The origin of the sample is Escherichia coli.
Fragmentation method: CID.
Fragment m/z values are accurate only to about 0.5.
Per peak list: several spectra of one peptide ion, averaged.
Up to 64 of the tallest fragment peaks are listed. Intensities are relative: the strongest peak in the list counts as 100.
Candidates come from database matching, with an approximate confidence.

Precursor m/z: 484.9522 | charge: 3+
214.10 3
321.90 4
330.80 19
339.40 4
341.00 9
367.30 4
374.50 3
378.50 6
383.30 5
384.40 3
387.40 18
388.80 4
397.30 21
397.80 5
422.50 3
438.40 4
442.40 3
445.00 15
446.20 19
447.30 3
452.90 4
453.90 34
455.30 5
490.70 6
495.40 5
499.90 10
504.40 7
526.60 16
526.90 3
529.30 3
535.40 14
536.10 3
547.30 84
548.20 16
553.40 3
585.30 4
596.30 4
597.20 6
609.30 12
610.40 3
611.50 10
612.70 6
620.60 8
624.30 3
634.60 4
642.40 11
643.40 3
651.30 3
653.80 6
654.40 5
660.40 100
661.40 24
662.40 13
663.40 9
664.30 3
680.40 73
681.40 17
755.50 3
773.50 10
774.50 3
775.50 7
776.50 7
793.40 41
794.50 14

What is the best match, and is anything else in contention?
VNGIAPGAILTDALK - 0.99

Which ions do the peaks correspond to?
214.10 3 b2
321.90 4 ?
330.80 19 y6 2+
339.40 4 ?
341.00 9 b8 2+
367.30 4 ?
374.50 3 ?
378.50 6 ?
383.30 5 ?
384.40 3 ?
387.40 18 y7 2+
388.80 4 ?
397.30 21 b9 2+
397.80 5 ?
422.50 3 ?
438.40 4 ?
442.40 3 ?
445.00 15 ?
446.20 19 y4
447.30 3 y4 isotope
452.90 4 ?
453.90 34 b10 2+
455.30 5 b5
490.70 6 ?
495.40 5 ?
499.90 10 y10 2+
504.40 7 ?
526.60 16 ?
526.90 3 ?
529.30 3 y5-H2O
535.40 14 y11 2+
536.10 3 ?
547.30 84 y5
548.20 16 y5 isotope
553.40 3 ?
585.30 4 ?
596.30 4 ?
597.20 6 ?
609.30 12 b7
610.40 3 b7 isotope
611.50 10 y13-H2O 2+
612.70 6 ?
620.60 8 y13 2+
624.30 3 ?
634.60 4 ?
642.40 11 y6-H2O
643.40 3 ?
651.30 3 ?
653.80 6 ?
654.40 5 ?
660.40 100 y6
661.40 24 y6 isotope
662.40 13 ?
663.40 9 ?
664.30 3 ?
680.40 73 b8
681.40 17 b8 isotope
755.50 3 ?
773.50 10 y7
774.50 3 y7 isotope
775.50 7 ?
776.50 7 ?
793.40 41 b9
794.50 14 b9 isotope

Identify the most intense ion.
m/z 660.40: y6, the last 6 residues (LTDALK), charge 1+.